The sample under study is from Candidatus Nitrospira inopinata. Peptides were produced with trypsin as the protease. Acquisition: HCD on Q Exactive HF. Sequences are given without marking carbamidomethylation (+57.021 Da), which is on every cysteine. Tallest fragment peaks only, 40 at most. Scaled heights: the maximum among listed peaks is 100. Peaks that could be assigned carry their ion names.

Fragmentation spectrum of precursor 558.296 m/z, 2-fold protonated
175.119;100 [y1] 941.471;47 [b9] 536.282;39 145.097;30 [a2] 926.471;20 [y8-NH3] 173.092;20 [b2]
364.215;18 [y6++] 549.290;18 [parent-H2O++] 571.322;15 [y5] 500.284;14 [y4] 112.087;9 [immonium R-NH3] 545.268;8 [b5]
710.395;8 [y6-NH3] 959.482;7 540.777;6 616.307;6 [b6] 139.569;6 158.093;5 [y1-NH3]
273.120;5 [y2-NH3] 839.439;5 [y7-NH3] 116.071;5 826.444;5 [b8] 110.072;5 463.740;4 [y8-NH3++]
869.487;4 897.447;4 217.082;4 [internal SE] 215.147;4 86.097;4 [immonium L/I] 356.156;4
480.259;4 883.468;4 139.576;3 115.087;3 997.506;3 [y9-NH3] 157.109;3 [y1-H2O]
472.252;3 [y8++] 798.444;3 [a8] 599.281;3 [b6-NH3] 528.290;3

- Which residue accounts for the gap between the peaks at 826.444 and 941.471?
  It works out to 115.027, which fits aspartate (D) (residue mass 115.027).

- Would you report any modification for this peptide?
  No, none to report.

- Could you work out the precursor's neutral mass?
  Applying (m/z − 1.00728) × 2 yields 1114.577 Da.

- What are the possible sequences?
  TASERAPLDR (prob. 0.99)

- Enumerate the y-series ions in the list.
  y1, y4, y5, y6 and y8.

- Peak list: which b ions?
  b2, b5, b6, b8 and b9.

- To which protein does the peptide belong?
  Putative Proteasome, alpha subunit (NITINOP_1620, A0A0S4KQ80), residues 170 to 179.

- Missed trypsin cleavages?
  1; cleavage was missed after R5.